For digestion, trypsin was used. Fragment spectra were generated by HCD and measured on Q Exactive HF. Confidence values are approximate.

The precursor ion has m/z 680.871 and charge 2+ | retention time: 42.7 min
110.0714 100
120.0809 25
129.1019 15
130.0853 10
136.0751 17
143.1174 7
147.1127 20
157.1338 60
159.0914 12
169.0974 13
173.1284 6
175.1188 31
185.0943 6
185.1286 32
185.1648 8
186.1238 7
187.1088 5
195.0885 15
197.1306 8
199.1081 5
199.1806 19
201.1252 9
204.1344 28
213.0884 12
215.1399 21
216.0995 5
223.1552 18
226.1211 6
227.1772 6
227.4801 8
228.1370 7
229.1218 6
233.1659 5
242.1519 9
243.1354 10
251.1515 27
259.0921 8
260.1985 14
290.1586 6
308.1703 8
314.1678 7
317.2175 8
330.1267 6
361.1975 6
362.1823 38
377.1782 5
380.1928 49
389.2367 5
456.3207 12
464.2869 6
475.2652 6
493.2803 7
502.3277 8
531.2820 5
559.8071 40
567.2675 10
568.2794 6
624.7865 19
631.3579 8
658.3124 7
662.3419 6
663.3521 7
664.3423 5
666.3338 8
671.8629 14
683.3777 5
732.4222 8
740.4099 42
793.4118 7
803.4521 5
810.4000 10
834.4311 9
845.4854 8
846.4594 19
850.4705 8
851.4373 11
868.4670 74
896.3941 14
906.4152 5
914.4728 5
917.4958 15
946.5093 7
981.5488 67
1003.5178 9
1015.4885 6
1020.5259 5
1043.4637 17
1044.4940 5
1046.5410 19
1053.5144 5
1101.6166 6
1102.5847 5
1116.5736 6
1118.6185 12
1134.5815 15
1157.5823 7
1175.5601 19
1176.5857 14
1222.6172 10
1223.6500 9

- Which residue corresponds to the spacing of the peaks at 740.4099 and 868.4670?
  The observed gap, 128.0571, agrees with the residue mass of glutamine (Q), 128.0586.

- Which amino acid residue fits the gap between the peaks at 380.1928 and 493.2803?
  For a gap of 113.0875, the match is leucine or isoleucine (L/I), with residue mass 113.0841.

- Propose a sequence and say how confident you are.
  ELHLQGFVVYR (secure)

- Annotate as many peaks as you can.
  110.0714 → H immonium
868.4670 → y7
981.5488 → y8
380.1928 → b3
740.4099 → y6
559.8071 → y9^2+
362.1823 → b3-H2O
175.1188 → y1
251.1515 → internal-LH
120.0809 → F immonium
215.1399 → a2
223.1552 → internal-LH-CO
136.0751 → Y immonium
671.8629 → precursor-H2O^2+
1118.6185 → y9
851.4373 → y7-NH3
243.1354 → b2
242.1519 → internal-LQ
493.2803 → b4
475.2652 → b4-H2O
683.3777 → y5
Likely co-fragmented peptide: HGIC[Carbamidomethyl]VVDDFLGK (2+, m/z 680.34): y1 147.1127, b2 195.0885, y2 204.1344, b3 308.1703, y3 317.2175, y4 464.2869, b5 567.2675, y7 793.4118, b8 896.3941, b9 1043.4637, y11 1222.6172